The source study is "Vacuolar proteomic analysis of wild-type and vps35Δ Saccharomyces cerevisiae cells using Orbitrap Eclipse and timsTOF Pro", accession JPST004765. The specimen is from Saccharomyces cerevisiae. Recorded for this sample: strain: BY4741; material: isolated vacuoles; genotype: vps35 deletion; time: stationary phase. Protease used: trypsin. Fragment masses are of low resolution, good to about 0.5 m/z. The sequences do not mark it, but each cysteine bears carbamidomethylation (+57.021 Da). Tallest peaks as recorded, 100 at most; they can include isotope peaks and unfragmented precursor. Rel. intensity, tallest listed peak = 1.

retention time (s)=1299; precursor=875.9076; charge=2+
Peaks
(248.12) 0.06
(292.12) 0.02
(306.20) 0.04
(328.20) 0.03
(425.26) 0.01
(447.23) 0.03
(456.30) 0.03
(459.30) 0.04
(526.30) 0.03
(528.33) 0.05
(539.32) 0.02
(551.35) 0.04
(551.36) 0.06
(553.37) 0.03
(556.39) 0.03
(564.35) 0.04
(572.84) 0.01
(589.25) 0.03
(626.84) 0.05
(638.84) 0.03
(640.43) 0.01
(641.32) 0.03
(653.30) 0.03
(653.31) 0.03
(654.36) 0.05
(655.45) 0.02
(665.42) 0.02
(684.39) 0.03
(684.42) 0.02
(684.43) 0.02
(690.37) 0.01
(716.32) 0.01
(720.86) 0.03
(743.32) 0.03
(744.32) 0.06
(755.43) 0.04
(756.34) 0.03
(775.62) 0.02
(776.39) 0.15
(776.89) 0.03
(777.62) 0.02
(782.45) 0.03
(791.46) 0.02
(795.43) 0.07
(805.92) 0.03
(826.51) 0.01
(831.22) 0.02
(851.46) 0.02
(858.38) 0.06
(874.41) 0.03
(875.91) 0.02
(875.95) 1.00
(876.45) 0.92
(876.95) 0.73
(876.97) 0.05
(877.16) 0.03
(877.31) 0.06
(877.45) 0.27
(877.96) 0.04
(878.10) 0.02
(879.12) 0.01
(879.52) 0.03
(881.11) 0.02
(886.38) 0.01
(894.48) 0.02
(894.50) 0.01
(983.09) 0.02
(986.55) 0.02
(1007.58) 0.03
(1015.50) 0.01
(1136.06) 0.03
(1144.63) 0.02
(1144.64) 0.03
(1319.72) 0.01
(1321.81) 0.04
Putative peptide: SIDMCHLVEDGLSFK
ID confidence: firm
Modifications: only the fixed ones
Elemental formula: C75H119N19O25S2
Calculated monoisotopic mass: 1749.8066 Da
Bonds covered: 6 of 14
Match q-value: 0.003
Peak assignments: 447.23 [b4], 551.36 [y5], 572.84 [y10^2+], 589.25 [b5-H2O], 716.32 [a6], 744.32 [b6], 795.43 [y7], 894.48 [y8], 1007.58 [y9], 1144.64 [y10]